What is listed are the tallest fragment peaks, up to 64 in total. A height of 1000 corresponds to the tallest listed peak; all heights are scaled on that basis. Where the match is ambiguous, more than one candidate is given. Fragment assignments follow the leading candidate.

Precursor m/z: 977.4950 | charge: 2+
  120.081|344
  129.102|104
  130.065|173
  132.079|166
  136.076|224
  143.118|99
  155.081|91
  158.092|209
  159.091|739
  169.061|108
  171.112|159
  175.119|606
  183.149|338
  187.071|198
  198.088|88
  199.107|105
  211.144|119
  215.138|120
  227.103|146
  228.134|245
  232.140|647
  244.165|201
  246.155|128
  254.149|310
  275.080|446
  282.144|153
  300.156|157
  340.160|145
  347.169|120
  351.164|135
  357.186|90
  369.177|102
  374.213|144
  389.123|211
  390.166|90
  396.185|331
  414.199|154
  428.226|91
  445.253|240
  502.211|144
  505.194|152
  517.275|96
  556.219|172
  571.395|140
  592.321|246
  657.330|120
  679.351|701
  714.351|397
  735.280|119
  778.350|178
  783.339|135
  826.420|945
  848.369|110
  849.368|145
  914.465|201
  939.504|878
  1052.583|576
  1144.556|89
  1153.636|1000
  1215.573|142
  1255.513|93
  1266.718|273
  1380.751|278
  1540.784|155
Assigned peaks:
1153.636: y(10)
826.420: y(7)
939.504: y(8)
679.351: y(6)
175.119: y(1)
1052.583: y(9)
275.080: int NC(+57.02)
120.081: F immonium
396.185: b(4)-H2O
1380.751: y(12)
1266.718: y(11)
592.321: y(5)
228.134: int IN
445.253: y(4)
389.123: int NC(+57.02)N
158.092: y(1)-NH3
187.071: b(2)
556.219: b(5)-H2O
171.112: int GI
300.156: b(3)
1540.784: y(13)
414.199: b(4)
282.144: b(3)-H2O
502.211: int INC(+57.02)N
374.213: y(3)
783.339: b(7)-H2O
246.155: y(2)
215.138: int LT
347.169: int FAQ
169.061: b(2)-H2O
143.118: int GI-CO
428.226: y(4)-NH3
357.186: y(3)-NH3
Candidate sequences: {"EGINC(+57.02)NLTLLFSFAQAR": "confident, 99%"}
Chemical formula: C86H136N24O26S
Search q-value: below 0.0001
Protein's organism: Proteus mirabilis
Precursor neutral mass: 1952.975 Da
Residues the ladder does not order: E1-G2

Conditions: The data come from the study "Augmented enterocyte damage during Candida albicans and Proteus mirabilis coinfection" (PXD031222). Organisms in this study: Candida albicans and Proteus mirabilis HI4320. The proteins had been digested by trypsin. The mass spectrometer used for acquisition was Q Exactive HF.